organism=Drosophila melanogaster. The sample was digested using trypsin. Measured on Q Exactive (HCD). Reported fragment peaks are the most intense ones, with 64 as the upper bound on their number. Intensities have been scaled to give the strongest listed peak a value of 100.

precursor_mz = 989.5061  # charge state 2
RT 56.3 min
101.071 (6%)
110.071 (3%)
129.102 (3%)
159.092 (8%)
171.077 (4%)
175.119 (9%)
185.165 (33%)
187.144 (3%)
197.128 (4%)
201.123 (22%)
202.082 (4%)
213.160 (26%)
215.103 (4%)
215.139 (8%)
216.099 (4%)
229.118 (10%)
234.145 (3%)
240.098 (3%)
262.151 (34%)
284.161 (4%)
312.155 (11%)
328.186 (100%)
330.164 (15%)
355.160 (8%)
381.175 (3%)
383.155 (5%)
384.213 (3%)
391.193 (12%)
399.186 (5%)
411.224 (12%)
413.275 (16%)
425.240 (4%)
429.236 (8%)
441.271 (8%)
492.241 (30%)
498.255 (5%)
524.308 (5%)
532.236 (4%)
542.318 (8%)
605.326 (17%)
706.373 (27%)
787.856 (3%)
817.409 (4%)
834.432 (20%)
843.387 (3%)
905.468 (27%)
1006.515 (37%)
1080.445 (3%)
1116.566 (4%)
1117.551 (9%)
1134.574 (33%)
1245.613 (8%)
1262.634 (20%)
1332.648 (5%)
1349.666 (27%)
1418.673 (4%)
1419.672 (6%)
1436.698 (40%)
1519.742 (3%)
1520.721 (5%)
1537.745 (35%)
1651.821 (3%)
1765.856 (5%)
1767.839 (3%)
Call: IVDITSSQQTAQTLTESR
Estimated probability: 99%
Matched intensity: 88%; Cleavages seen: 16 of 17; Neutral mass: 1976.998 Da; Order taken from the database: I1-V2
Labelled peaks:
175.119 → y1
262.151 → y2
391.193 → y3
492.241 → y4
605.326 → y5
706.373 → y6
834.432 → y7
905.468 → y8
1006.515 → y9
1134.574 → y10
1262.634 → y11
1349.666 → y12
1436.698 → y13
1537.745 → y14
1765.856 → y16
213.160 → b2
328.186 → b3
441.271 → b4
542.318 → b5
817.409 → y7-NH3
1116.566 → y10-H2O
1117.551 → y10-NH3
1245.613 → y11-NH3
1332.648 → y12-NH3
1419.672 → y13-NH3
1519.742 → y14-H2O
1520.721 → y14-NH3
524.308 → b5-H2O
185.165 → a2
413.275 → a4
187.144 → int(IT-CO)
197.128 → int(IT-H2O)
201.123 → int(DI-CO)
215.103 → int(VD)
215.139 → int(IT)
216.099 → int(SQ)
229.118 → int(DI)
312.155 → int(DIT-H2O)
330.164 → int(DIT)
429.236 → int(VDIT)
101.071 → Q immonium